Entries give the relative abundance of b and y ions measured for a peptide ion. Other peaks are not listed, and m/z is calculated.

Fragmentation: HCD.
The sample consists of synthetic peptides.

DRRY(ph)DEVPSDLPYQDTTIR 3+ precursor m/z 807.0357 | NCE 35
<peaks>
1. 1405.696  190 <y12>
2. 1313.516  100 <b10>
3. 1221.611  70 <y10>
4. 1106.584  270 <y9>
5. 1014.404  220 <b7>
6. 993.500  969 <y8>
7. 915.336  210 <b6>
8. 896.447  270 <y7>
9. 786.293  70 <b5>
10. 733.384  100 <y6>
11. 713.804  240 <b11 2+>
12. 657.262  999 <b10 2+>
13. 605.325  70 <y5>
14. 599.748  180 <b9 2+>
15. 553.796  60 <y9 2+>
16. 507.706  190 <b7 2+>
17. 490.298  290 <y4>
18. 458.171  390 <b6 2+>
19. 393.650  470 <b5 2+>
20. 175.119  490 <y1>
</peaks>

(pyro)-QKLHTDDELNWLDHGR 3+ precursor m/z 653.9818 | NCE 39
<peaks>
1. 1177.548  70 <b10>
2. 1063.505  40 <b9>
3. 1010.517  20 <y8>
4. 950.421  150 <b8>
5. 897.433  110 <y7>
6. 821.379  110 <b7>
7. 804.363  20 <y13 2+>
8. 783.390  150 <y6>
9. 706.352  60 <b6>
10. 597.310  330 <y5>
11. 591.325  30 <b5>
12. 490.277  130 <b4>
13. 484.226  390 <y4>
14. 475.714  10 <b8 2+>
15. 411.193  40 <b7 2+>
16. 392.198  20 <y6 2+>
17. 369.199  999 <y3>
18. 353.680  10 <b6 2+>
19. 353.218  30 <b3>
20. 299.159  20 <y5 2+>
21. 242.617  30 <y4 2+>
22. 240.134  80 <b2>
23. 232.140  150 <y2>
24. 185.103  50 <y3 2+>
25. 175.119  150 <y1>
</peaks>

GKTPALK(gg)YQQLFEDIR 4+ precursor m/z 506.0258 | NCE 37
<peaks>
1. 1211.605  20 <y9>
2. 973.547  30 <b8>
3. 920.484  50 <y7>
4. 867.962  20 <y13 2+>
5. 792.425  140 <y6>
6. 679.341  569 <y5>
7. 616.328  30 <b15 3+>
8. 568.345  60 <b6>
9. 551.306  30 <b9 2+>
10. 532.273  340 <y4>
11. 487.277  30 <b8 2+>
12. 455.261  90 <b5>
13. 405.745  30 <b7 2+>
14. 403.230  160 <y3>
15. 384.224  50 <b4>
16. 325.187  20 <b8 3+>
17. 288.203  999 <y2>
18. 287.171  140 <b3>
19. 228.134  30 <b5 2+>
20. 186.124  230 <b2>
21. 175.119  280 <y1>
</peaks>